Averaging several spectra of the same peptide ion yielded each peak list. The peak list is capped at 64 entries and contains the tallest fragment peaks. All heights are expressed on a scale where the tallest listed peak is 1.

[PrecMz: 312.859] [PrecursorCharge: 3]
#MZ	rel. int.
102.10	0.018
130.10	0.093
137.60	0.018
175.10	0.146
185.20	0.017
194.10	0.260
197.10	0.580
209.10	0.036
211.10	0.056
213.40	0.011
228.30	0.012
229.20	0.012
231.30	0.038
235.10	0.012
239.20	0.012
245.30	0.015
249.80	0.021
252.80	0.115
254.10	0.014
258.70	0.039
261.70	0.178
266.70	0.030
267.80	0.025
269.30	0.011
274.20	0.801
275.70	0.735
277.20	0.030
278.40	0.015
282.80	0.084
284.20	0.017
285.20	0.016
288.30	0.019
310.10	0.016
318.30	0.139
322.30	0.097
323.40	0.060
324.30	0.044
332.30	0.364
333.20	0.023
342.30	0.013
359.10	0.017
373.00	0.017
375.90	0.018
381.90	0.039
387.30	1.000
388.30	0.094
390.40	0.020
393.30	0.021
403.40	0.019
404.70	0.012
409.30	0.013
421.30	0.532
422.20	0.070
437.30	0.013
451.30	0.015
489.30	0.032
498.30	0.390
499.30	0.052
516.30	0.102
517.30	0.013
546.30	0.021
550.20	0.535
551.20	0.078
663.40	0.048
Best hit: AHIVELVR (secure)
Molecular formula: C42H73N13O11; From protein: Glutamate 5-kinase (proB, P0A7B5); Location: 26-33
Assignments: 175.10 y1 | 194.10 y3 2+ | 209.10 b2 | 211.10 b4 2+ | 258.70 y4 2+ | 266.70 b5-H2O 2+ | 274.20 y2 | 275.70 b5 2+ | 322.30 b3 | 332.30 b6 2+ | 381.90 b7 2+ | 387.30 y3 | 388.30 y3 iso1 | 421.30 b4 | 422.20 b4 iso1 | 516.30 y4 | 517.30 y4 iso1 | 550.20 b5 | 551.20 b5 iso1 | 663.40 b6

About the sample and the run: Sample origin: Escherichia coli. The data were collected using CID fragmentation. MS2 resolution: low (0.5 m/z tolerance).